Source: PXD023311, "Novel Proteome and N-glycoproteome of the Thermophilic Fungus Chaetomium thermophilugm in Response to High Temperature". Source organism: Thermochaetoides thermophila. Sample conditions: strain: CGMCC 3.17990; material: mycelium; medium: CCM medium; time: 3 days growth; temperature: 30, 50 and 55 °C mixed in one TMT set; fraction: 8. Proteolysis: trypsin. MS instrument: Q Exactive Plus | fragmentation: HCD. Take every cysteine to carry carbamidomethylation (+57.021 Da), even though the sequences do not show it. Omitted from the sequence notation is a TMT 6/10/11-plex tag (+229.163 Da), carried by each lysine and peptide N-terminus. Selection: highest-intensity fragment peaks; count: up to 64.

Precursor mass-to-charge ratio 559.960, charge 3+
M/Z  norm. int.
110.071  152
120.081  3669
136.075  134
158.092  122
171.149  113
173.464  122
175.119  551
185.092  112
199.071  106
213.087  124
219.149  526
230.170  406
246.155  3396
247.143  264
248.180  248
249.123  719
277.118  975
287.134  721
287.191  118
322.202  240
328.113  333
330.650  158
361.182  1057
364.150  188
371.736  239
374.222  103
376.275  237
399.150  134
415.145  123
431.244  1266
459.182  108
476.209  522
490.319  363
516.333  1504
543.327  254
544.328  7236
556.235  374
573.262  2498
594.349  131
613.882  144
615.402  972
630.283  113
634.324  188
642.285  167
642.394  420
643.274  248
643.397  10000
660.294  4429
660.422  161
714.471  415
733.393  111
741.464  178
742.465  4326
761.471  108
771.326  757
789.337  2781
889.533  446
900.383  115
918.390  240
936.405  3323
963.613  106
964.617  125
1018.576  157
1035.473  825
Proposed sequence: GSGIVVFESPDDAR
Confidence: 99%
Alternatives: none found
PTMs: only the fixed ones
Elemental formula: C70[13C]4H117N18[15N]O25
Intensity explained: 93%
Cleavages seen: 13 of 13
From protein: RRM domain-containing protein (CTHT_0048550, G0SB16)
Position in protein: 404-417
Protein's organism: Chaetomium thermophilum
Order not fixed by the main ion series: none
Marked peaks:
175.119: y1
246.155: y2
361.182: y3
476.209: y4
573.262: y5
287.134: y5++
660.294: y6
330.650: y6++
789.337: y7
936.405: y8
1035.473: y9
287.191: b1
374.222: b2
431.244: b3
544.328: b4
643.397: b5
742.465: b6
889.533: b7
1018.576: b8
158.092: y1-NH3
459.182: y4-NH3
556.235: y5-NH3
642.285: y6-H2O
643.274: y6-NH3
771.326: y7-H2O
918.390: y8-H2O
516.333: a4
615.402: a5
714.471: a6
185.092: int(SP)
213.087: int(PD)
219.149: int(VF-CO)
247.143: int(VF)
249.123: int(FE-CO)
277.118: int(FE)
328.113: int(PDD)
364.150: int(FES)
399.150: int(PDDA)
415.145: int(SPDD)
120.081: immonium F
230.170: intact tag